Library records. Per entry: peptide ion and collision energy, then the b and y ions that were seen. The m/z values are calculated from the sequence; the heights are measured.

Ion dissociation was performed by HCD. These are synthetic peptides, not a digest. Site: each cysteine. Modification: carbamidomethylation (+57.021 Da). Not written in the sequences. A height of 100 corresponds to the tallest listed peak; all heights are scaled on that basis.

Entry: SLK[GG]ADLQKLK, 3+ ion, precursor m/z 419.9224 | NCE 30
	MZ = 147.1128 | h = 50 | ion = y1
	MZ = 201.1234 | h = 47 | ion = b2
	MZ = 222.1343 | h = 5 | ion = b3²⁺
	MZ = 258.6788 | h = 3 | ion = y4²⁺
	MZ = 260.1969 | h = 37 | ion = y2
	MZ = 315.1663 | h = 6 | ion = b5²⁺
	MZ = 315.2209 | h = 33 | ion = y5²⁺
	MZ = 371.7083 | h = 1 | ion = b6²⁺
	MZ = 372.7343 | h = 10 | ion = y6²⁺
	MZ = 388.2918 | h = 45 | ion = y3
	MZ = 408.2529 | h = 37 | ion = y7²⁺
	MZ = 443.2613 | h = 27 | ion = b3
	MZ = 514.2984 | h = 9 | ion = b4
	MZ = 516.3504 | h = 42 | ion = y4
	MZ = 529.3218 | h = 100 | ion = y8²⁺
	MZ = 585.8639 | h = 12 | ion = y9²⁺
	MZ = 629.3253 | h = 10 | ion = b5
	MZ = 629.4344 | h = 31 | ion = y5
	MZ = 742.4094 | h = 3 | ion = b6
	MZ = 744.4614 | h = 36 | ion = y6
	MZ = 815.4985 | h = 38 | ion = y7
	MZ = 870.4680 | h = 1 | ion = b7

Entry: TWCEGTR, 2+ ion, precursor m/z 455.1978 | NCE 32
	MZ = 175.1190 | h = 5 | ion = y1
	MZ = 276.1666 | h = 2 | ion = y2
	MZ = 288.1343 | h = 14 | ion = b2
	MZ = 311.6343 | h = 1 | ion = y5²⁺
	MZ = 333.1881 | h = 15 | ion = y3
	MZ = 404.6740 | h = 2 | ion = y6²⁺
	MZ = 448.1649 | h = 1 | ion = b3
	MZ = 462.2307 | h = 17 | ion = y4
	MZ = 622.2614 | h = 100 | ion = y5
	MZ = 808.3406 | h = 7 | ion = y6

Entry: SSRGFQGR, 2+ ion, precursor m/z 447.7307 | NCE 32
	MZ = 175.0713 | h = 18 | ion = b2
	MZ = 175.1190 | h = 41 | ion = y1
	MZ = 232.1404 | h = 12 | ion = y2
	MZ = 254.1373 | h = 6 | ion = y4²⁺
	MZ = 331.1725 | h = 24 | ion = b3
	MZ = 360.1990 | h = 12 | ion = y3
	MZ = 360.6986 | h = 6 | ion = y6²⁺
	MZ = 404.2146 | h = 12 | ion = y7²⁺
	MZ = 507.2674 | h = 29 | ion = y4
	MZ = 535.2623 | h = 18 | ion = b5
	MZ = 564.2889 | h = 100 | ion = y5
	MZ = 663.3209 | h = 29 | ion = b6
	MZ = 720.3423 | h = 29 | ion = b7

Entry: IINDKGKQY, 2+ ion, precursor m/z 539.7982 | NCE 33
	MZ = 182.0812 | h = 13 | ion = y1
	MZ = 227.1754 | h = 34 | ion = b2
	MZ = 310.1397 | h = 8 | ion = y2
	MZ = 341.2183 | h = 5 | ion = b3
	MZ = 369.6927 | h = 1 | ion = y6²⁺
	MZ = 426.7141 | h = 26 | ion = y7²⁺
	MZ = 438.2347 | h = 7 | ion = y3
	MZ = 449.2613 | h = 12 | ion = b8²⁺
	MZ = 456.2453 | h = 5 | ion = b4
	MZ = 483.2562 | h = 40 | ion = y8²⁺
	MZ = 495.2562 | h = 19 | ion = y4
	MZ = 584.3402 | h = 3 | ion = b5
	MZ = 623.3511 | h = 25 | ion = y5
	MZ = 641.3617 | h = 4 | ion = b6
	MZ = 738.3781 | h = 18 | ion = y6
	MZ = 769.4567 | h = 14 | ion = b7
	MZ = 852.4210 | h = 100 | ion = y7
	MZ = 897.5153 | h = 3 | ion = b8
	MZ = 965.5051 | h = 20 | ion = y8

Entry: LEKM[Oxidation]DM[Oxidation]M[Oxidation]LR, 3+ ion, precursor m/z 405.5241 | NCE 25
	MZ = 175.1190 | h = 13 | ion = y1
	MZ = 218.1228 | h = 2 | ion = y3²⁺
	MZ = 243.1339 | h = 19 | ion = b2
	MZ = 288.2030 | h = 10 | ion = y2
	MZ = 291.6405 | h = 3 | ion = y4²⁺
	MZ = 317.1493 | h = 3 | ion = b5²⁺
	MZ = 390.6670 | h = 2 | ion = b6²⁺
	MZ = 422.6717 | h = 1 | ion = y6²⁺
	MZ = 435.2384 | h = 11 | ion = y3
	MZ = 486.7192 | h = 93 | ion = y7²⁺
	MZ = 518.2643 | h = 6 | ion = b4
	MZ = 551.2405 | h = 100 | ion = y8²⁺
	MZ = 582.2738 | h = 6 | ion = y4
	MZ = 633.2913 | h = 7 | ion = b5
	MZ = 697.3008 | h = 9 | ion = y5
	MZ = 780.3267 | h = 13 | ion = b6
	MZ = 844.3362 | h = 12 | ion = y6

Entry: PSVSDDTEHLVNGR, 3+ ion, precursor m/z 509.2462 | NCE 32
	MZ = 175.1190 | h = 17 | ion = y1
	MZ = 185.0921 | h = 41 | ion = b2
	MZ = 232.1404 | h = 12 | ion = y2
	MZ = 284.1605 | h = 3 | ion = b3
	MZ = 346.1833 | h = 31 | ion = y3
	MZ = 348.2010 | h = 32 | ion = y6²⁺
	MZ = 412.7223 | h = 3 | ion = y7²⁺
	MZ = 445.2518 | h = 65 | ion = y4
	MZ = 463.2462 | h = 25 | ion = y8²⁺
	MZ = 484.7014 | h = 11 | ion = b9²⁺
	MZ = 520.7596 | h = 30 | ion = y9²⁺
	MZ = 541.2435 | h = 3 | ion = b10²⁺
	MZ = 558.3358 | h = 63 | ion = y5
	MZ = 578.2731 | h = 19 | ion = y10²⁺
	MZ = 601.2464 | h = 3 | ion = b6
	MZ = 621.7891 | h = 100 | ion = y11²⁺
	MZ = 671.3233 | h = 57 | ion = y12²⁺
	MZ = 695.3947 | h = 48 | ion = y6
	MZ = 714.8393 | h = 86 | ion = y13²⁺
	MZ = 824.4373 | h = 19 | ion = y7
	MZ = 925.4850 | h = 14 | ion = y8
	MZ = 1040.5120 | h = 10 | ion = y9
	MZ = 1155.5389 | h = 4 | ion = y10
	MZ = 1242.5709 | h = 20 | ion = y11

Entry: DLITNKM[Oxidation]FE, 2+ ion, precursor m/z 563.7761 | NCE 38
	MZ = 148.0604 | h = 29 | ion = y1
	MZ = 229.1183 | h = 100 | ion = b2
	MZ = 295.1288 | h = 14 | ion = y2
	MZ = 342.2024 | h = 8 | ion = b3
	MZ = 393.1786 | h = 2 | ion = y6²⁺
	MZ = 442.1642 | h = 16 | ion = y3
	MZ = 443.2500 | h = 4 | ion = b4
	MZ = 506.2626 | h = 15 | ion = y8²⁺
	MZ = 570.2592 | h = 17 | ion = y4
	MZ = 684.3021 | h = 9 | ion = y5
	MZ = 785.3498 | h = 18 | ion = y6
	MZ = 832.4233 | h = 3 | ion = b7
	MZ = 898.4339 | h = 4 | ion = y7